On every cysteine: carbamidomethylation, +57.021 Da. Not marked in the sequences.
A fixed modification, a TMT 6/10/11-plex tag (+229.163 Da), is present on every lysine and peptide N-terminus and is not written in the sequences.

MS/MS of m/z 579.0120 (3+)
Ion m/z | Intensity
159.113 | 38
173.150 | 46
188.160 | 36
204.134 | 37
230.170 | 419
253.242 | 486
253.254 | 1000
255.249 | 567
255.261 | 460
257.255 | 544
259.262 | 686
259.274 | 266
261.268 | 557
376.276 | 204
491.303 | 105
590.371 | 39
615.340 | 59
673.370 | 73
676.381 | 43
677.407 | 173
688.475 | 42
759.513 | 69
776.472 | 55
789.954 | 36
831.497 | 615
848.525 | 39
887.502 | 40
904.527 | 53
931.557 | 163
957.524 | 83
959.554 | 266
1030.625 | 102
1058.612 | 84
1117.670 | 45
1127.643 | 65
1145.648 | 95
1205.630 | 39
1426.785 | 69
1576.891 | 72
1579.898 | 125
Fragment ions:
ion	m/z
y1+	376.276
y2+	491.303
y3+	590.371
y4+	677.407
y5+	776.472
y6+	904.527
b3+	831.497
b4+	959.554
b5+	1058.612
b6+	1145.648
y6-NH3+	887.502
b6-H2O+	1127.643
a2+	688.475
a4+	931.557
a5+	1030.625
tag ion	230.170
ID: KEDQVSVDK
Confidence: secure
Mods: only the fixed ones
Calculated monoisotopic mass: 1734.0132 Da
Mass error: +0.6 ppm
Explained intensity: 32%
Bonds covered: 6 of 8
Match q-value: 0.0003
Residues whose order the peaks leave open: K1-D3

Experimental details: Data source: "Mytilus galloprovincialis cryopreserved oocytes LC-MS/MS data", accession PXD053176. The sample material stems from Mytilus galloprovincialis. Protein extraction, acetone precipitation, TCEP reduction, iodoacetamide alkylation, trypsin digestion, TMT10plex labelling, multiplexing and pre-fractionation into 8 fractions; LC-ESI-MS/MS on an LTQ Orbitrap Elite. Sample details: material: oocytes; multiplexed conditions: seawater control, DMSO 1.5 M, ethylene glycol 1.5 M, each cryoprotectant with flash freezing or monitored slow freezing; fraction: 4. Proteins were proteolysed with trypsin. Acquisition was done on LTQ Orbitrap Elite.